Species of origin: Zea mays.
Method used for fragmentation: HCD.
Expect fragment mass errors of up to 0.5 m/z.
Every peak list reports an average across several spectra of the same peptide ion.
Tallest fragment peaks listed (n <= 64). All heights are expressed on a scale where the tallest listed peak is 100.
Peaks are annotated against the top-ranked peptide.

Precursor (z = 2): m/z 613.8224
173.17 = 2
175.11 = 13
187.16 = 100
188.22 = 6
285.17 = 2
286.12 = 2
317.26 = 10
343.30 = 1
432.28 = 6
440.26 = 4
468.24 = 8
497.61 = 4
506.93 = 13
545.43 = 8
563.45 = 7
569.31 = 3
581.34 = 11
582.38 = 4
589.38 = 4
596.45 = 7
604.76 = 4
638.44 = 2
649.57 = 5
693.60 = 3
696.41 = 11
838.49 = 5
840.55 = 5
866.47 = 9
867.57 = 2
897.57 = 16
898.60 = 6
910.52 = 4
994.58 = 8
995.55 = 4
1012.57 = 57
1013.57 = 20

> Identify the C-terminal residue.
K = lysine.

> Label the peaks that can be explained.
317.26 = y3 +GLK | 432.28 = y4 +D | 545.43 = y5 +I | 840.55 = y8 +GTH | 897.57 = y9 +G | 1012.57 = y10 +D | 506.93 = y10^2 | 563.45 = y11^2 +I | 910.52 = b9 | 994.58 = y10-H2O | 187.16 = a2 | 898.60 = y9 13C | 1013.57 = y10 13C

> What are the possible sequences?
TIDGGTHIDGLK
Reliability: very strong

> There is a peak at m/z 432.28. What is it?
m/z 432.28 is assigned as y4, that is, the last 4 residues (DGLK), charge 1+.

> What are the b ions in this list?
b9.

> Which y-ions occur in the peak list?
y3, y4, y5, y8, y9, y10 and y11.

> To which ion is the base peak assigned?
That's a2 at m/z 187.16, in other words the first 2 residues (TI), charge 1+, minus CO.